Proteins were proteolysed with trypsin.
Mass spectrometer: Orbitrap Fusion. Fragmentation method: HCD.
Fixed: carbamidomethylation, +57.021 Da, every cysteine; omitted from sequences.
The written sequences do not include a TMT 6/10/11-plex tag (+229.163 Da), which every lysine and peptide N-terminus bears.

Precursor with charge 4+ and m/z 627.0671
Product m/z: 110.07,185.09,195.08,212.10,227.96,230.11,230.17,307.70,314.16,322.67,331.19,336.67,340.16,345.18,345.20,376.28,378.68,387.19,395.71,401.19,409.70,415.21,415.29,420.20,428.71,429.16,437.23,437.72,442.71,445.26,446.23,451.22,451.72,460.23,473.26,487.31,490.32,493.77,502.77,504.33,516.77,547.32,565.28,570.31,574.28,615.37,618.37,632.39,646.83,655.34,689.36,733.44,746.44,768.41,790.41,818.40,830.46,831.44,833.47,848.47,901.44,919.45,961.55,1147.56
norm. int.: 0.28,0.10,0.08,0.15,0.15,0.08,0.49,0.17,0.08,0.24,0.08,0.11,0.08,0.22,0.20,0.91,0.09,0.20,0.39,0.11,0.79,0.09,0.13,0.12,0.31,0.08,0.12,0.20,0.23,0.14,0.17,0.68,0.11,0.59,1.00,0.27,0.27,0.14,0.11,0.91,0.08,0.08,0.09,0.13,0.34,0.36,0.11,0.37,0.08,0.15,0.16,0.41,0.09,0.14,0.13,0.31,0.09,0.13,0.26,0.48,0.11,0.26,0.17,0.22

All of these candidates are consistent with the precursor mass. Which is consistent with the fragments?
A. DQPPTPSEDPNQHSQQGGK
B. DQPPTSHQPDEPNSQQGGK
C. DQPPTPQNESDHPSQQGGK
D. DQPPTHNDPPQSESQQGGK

Chosen: A (DQPPTPSEDPNQHSQQGGK). b and y ions matched in the spectrum: 11 for A, 9 for B, 9 for C and 9 for D.

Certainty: 99%
Peak annotations:
473.26 b2
376.28 y1
230.17 intact tag
110.07 immonium H
490.32 y3
833.47 y6
345.20 b1
655.34 y10²⁺
445.26 a2
768.41 b5
415.29 y2-H2O
570.31 b3
437.23 y10³⁺
618.37 y4
746.44 y5
429.16 int(PSED)
646.83 y10-NH3²⁺
340.16 int(PNQ)